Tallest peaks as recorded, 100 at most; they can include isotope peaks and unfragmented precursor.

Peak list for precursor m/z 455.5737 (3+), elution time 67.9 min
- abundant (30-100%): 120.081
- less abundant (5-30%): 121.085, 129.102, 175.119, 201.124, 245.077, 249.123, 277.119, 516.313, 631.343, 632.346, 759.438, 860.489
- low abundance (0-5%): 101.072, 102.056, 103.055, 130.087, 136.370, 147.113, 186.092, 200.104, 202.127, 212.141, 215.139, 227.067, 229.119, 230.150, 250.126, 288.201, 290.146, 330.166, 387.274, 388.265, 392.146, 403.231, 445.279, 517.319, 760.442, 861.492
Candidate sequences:
1. FEDLTKDLLDR	very strong
Modified residues: none | Elemental formula: C60H97N15O21 | Calculated monoisotopic mass: 1363.6983 Da | Order taken from the database: F1-E2
Ion assignments: Imm-E = 102.056 | Imm-F = 120.081 | Imm-F 13C = 121.085 | y1 = 175.119 | int(DL-CO) = 201.124 | int(DL-CO) 13C = 202.127 | int(TK-H2O) = 212.141 | int(LT) = 215.139 | int(ED-H2O) = 227.067 | int(DL) = 229.119 | int(TK) = 230.150 | int(ED) = 245.077 | a2 = 249.123 | a2 13C = 250.126 | b2 = 277.119 | y2 = 290.146 | int(DLT) = 330.166 | b3 = 392.146 | y3 = 403.231 | y4 = 516.313 | y4 13C = 517.319 | y5 = 631.343 | y5 13C = 632.346 | y6 = 759.438 | y6 13C = 760.442 | y7 = 860.489 | y7 13C = 861.492

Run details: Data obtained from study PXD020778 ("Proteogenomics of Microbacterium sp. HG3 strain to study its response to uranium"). Source organism: Microbacterium sp. Sample conditions: strain: HG3. Proteins were digested with trypsin. Source instrument: Q Exactive HF.